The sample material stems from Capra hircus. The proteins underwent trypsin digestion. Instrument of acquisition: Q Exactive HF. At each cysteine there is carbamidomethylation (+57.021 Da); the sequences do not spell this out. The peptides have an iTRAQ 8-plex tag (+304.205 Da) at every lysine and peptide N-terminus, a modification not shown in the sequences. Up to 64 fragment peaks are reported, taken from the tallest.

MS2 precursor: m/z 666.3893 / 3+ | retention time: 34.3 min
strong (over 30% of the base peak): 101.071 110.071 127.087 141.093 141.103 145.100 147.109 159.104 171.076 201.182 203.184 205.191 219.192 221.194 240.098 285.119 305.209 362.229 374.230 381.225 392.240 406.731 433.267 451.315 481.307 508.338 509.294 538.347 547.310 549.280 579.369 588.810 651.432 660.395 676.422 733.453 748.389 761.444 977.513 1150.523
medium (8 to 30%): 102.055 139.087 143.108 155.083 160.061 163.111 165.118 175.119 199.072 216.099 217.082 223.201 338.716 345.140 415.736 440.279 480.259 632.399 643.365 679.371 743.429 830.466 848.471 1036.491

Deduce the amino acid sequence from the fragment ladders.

The precursor ion at m/z 666.3893 carries charge 3+, so its neutral mass is 1996.146 Da.

y ladder as read from the C-terminus, with water plus a proton (19.018) as the base:
y1 451.315: +432.297 = K(+304.21)
y2 538.347: +87.032 = S
y3 651.432: +113.085 = L/I
Gap between the last y ion and the whole peptide (MH+): 1345.72 = a gap, left open

b series, N-terminal residue first, counted from a proton (1.007):
b1 433.267: +432.260 = Q with the terminal +304.21
b(n) 547.310: +114.043 = a gap consistent with N, or G + G
b(n) 660.395: +113.085 = L/I
b(n) 761.444: +101.049 = T
b(n) 848.471: +87.027 = S
b(n) 977.513: +129.042 = E

From b 977.513, y 651.432 and the neutral mass: 369.22 = a gap, left open

Sequence with mass gaps: Q[gap 114.043]LTSE[gap 369.22]LSK. Read L as L or I.

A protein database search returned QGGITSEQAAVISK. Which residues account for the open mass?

GG weighs 114.043, for the gap of 114.043.
QAAV weighs 369.201, for the gap of 369.22.
Total: 1996.141 Da calculated, 1996.146 Da from the precursor.

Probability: 0.99
What each peak is: y2 = 538.347, y1 = 451.315, b4 = 660.395, y3 = 651.432, b5 = 761.444, b1 = 433.267, tag ion = 305.209, b3 = 547.310, b7 = 977.513, imm(Q) = 101.071, imm(E) = 102.055, b6-H2O = 830.466, b6 = 848.471, b5-H2O = 743.429, a4 = 632.399, b4-NH3 = 643.365, internal SEQ = 345.140